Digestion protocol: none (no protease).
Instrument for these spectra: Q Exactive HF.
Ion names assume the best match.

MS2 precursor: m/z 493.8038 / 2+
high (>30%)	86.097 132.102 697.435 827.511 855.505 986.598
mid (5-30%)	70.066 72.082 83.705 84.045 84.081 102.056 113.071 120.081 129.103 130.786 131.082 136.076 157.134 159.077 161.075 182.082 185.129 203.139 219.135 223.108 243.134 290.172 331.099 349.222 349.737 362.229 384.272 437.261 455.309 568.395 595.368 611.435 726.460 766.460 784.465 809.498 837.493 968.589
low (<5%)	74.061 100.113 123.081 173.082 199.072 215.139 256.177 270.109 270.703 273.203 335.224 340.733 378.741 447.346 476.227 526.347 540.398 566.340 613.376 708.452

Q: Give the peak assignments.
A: 132.102 y1, 203.139 y2, 290.172 y3, 256.177 b2, 384.272 b3, 455.309 b4, 568.395 b5, 697.435 b6, 349.222 b6++, 784.465 b7, 855.505 b8, 185.129 y2-H2O, 766.460 b7-H2O, 837.493 b8-H2O, 540.398 a5, 827.511 a8, 986.598 precursor, 72.082 imm V, 84.045 imm E-H2O, 84.081 imm K-NH3, 86.097 imm L/I, 102.056 imm E

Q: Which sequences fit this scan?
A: RVKALESAL (confidence 99%)

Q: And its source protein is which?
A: Kinesin-1 heavy chain (KIF5B, P33176), residues 873 to 881 (other genes whose proteins hold it: 1).

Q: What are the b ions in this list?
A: b2, b3, b4, b5, b6, b7 and b8.

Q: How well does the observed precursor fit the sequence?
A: The theoretical value, m/z 493.8033, yields a relative error of +1.0 ppm.

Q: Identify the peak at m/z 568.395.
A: The m/z 568.395 peak is b5, meaning the first 5 residues (RVKAL), charge 1+.